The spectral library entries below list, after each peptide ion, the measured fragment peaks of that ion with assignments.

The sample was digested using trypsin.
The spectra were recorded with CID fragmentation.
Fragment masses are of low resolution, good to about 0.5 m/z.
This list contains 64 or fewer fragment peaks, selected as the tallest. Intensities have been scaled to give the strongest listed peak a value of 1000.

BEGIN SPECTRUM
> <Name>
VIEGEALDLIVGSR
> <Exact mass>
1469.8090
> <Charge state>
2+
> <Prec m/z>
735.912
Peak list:
'262.16': 61 (y2)
'301.16': 62 (y3-18)
'319.15': 488 (y3)
'342.17': 58 (b3)
'369.25': 65
'418.24': 725 (y4)
'482.25': 81
'486.29': 56
'500.23': 63 (a5)
'528.25': 147 (b5)
'531.33': 559 (y5)
'571.42': 66 (a6)
'581.12': 89
'597.36': 52
'599.27': 294 (b6)
'620.91': 154 (y12-18^2)
'629.90': 491 (y12^2)
'644.44': 317 (y6)
'684.46': 61 (a7)
'686.48': 149 (y13^2)
'694.35': 76 (b7-18)
'710.41': 77
'711.73': 84
'712.46': 458 (b7)
'713.65': 111 (b7 13C)
'717.16': 67
'718.11': 218
'719.32': 101
'723.71': 59
'724.69': 63
'726.59': 133
'759.46': 1000 (y7)
'760.40': 145 (y7 13C)
'823.42': 67
'824.54': 57
'827.41': 275 (b8)
'835.85': 55
'841.51': 52
'854.33': 73
'872.54': 881 (y8)
'873.63': 162 (y8 13C)
'879.81': 61
'913.66': 60
'922.54': 98 (b9-18)
'940.49': 469 (b9)
'941.49': 164 (b9 13C)
'943.56': 842 (y9)
'944.53': 124 (y9 13C)
'954.70': 75
'1010.92': 70
'1039.68': 76
'1053.53': 684 (b10)
'1054.59': 182
'1072.66': 107 (y10)
'1129.63': 604 (y11)
'1130.63': 110 (y11 13C)
'1134.70': 72 (b11-18)
'1152.64': 665 (b11)
'1153.69': 207 (b11 13C)
'1209.68': 166 (b12)
'1240.88': 72
'1258.70': 519 (y12)
'1259.66': 113 (y12 13C)
'1296.68': 75 (b13)
END SPECTRUM
Estimated probability: 0.99